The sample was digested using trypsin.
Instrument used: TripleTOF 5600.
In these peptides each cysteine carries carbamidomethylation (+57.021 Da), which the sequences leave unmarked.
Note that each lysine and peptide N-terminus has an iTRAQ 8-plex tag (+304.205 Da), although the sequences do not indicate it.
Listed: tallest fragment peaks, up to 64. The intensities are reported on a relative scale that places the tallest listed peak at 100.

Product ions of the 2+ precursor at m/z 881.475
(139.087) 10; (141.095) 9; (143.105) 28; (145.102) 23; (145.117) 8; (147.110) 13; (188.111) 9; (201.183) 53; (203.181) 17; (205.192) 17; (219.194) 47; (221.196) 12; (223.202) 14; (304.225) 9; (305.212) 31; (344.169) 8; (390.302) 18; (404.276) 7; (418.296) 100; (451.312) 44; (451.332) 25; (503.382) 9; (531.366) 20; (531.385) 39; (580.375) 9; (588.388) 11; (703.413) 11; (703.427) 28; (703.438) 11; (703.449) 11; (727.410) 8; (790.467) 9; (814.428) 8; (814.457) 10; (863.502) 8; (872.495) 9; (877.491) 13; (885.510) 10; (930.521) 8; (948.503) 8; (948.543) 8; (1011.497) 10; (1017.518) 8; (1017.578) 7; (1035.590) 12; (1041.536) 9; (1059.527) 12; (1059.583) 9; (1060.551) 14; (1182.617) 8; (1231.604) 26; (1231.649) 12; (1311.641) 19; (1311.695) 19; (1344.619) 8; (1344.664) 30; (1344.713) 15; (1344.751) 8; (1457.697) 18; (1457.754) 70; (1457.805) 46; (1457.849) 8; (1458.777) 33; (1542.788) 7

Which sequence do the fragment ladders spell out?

With a charge of 2+, the precursor at m/z 881.475 amounts to 1760.935 Da as a neutral molecule.

The y series is read from the C-terminus and starts from water plus a proton (19.018):
y1 451.312: +432.294 = K(+304.21)
y2 580.375: +129.063 = E
y4 814.457: +234.082 = maybe A + Y, or F + S, or M(+15.99) + S; order not shown
y5 885.510: +71.053 = A
y7 1059.583: +174.073 = a mass that would fit S + S
y ion 1344.713: +285.130 = maybe E + R, or V + W; order not shown
Delta (MH+ - last y): 417.23 = L/I with the terminal +304.21

b fragments, read from the N-terminus, starting with one proton (1.007):
b1 418.296: +417.289 = L/I with the terminal +304.21
b2 531.385: +113.089 = L/I
b3 588.388: +57.003 = G
b4 703.427: +115.039 = D
b5 790.467: +87.040 = S
b6 877.491: +87.024 = S
b7 948.543: +71.052 = A
b8 1035.590: +87.047 = S
b10 1311.695: +276.105 = maybe E + F; order not shown
Going from the last b ion to the whole peptide (MH+ minus water): 432.24 = K(+304.21)

Across the two ladders, b 1035.590 to the complement of y 580.375: 146.99 = F

The sequence assigned to this spectrum is LLGDSSASFEK, and its computed mass is 1760.977 Da. The mass differences alone cannot distinguish L from I.

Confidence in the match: almost certain
Assigned peaks:
m/z 305.212: whole tag
m/z 390.302: a1
m/z 418.296: b1
m/z 451.312: y1
m/z 503.382: a2
m/z 531.385: b2
m/z 580.375: y2
m/z 588.388: b3
m/z 703.427: b4
m/z 727.410: y3
m/z 790.467: b5
m/z 814.457: y4
m/z 872.495: p-18^2+
m/z 877.491: b6
m/z 885.510: y5
m/z 930.521: b7-18
m/z 948.543: b7
m/z 1017.578: b8-18
m/z 1035.590: b8
m/z 1041.536: y7-18
m/z 1059.583: y7
m/z 1182.617: b9
m/z 1231.604: y9
m/z 1311.695: b10
m/z 1344.713: y10